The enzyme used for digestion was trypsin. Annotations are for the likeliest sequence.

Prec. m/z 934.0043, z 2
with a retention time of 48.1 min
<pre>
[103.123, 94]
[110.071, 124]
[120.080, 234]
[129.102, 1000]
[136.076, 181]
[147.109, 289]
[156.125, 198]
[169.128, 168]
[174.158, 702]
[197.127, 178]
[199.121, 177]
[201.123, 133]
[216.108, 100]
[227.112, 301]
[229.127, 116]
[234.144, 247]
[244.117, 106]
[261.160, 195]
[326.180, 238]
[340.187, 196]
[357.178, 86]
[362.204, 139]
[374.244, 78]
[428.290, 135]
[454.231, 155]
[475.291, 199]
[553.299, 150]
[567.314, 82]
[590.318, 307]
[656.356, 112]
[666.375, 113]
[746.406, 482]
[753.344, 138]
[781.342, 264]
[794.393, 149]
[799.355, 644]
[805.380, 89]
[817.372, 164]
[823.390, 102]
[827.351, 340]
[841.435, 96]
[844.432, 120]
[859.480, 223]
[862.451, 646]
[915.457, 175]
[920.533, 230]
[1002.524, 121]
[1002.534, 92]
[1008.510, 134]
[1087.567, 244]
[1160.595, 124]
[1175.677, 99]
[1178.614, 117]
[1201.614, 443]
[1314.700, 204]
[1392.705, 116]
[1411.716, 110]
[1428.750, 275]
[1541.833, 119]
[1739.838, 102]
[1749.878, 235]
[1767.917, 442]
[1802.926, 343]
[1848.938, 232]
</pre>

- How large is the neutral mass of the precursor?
  M = (m/z − 1.00728) × 2 = 1865.994 Da.

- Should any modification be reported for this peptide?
  None to report.

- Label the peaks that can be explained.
  234.144 → y2 +SK
362.204 → y3 +Q
475.291 → y4 +L
590.318 → y5 +D
746.406 → y7 +GV
859.480 → y8 +L
1087.567 → y10 +NN
1201.614 → y11 +N
1314.700 → y12 +L
1428.750 → y13 +N
1541.833 → y14 +L
1767.917 → y16 +PE
197.127 → b2 +VP
553.299 → b5 +ELN
666.375 → b6 +L
1008.510 → b9 +NNN
1178.614 → b11 +LG
1392.705 → b13 +VD
129.102 → y1-H2O
1411.716 → y13-NH3
1160.595 → b11-H2O
340.187 → PEL internal
357.178 → ELN internal
454.231 → PELN internal
567.314 → PELNL internal

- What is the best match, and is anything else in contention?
  VPELNLNNNLGVDLQSK (confident)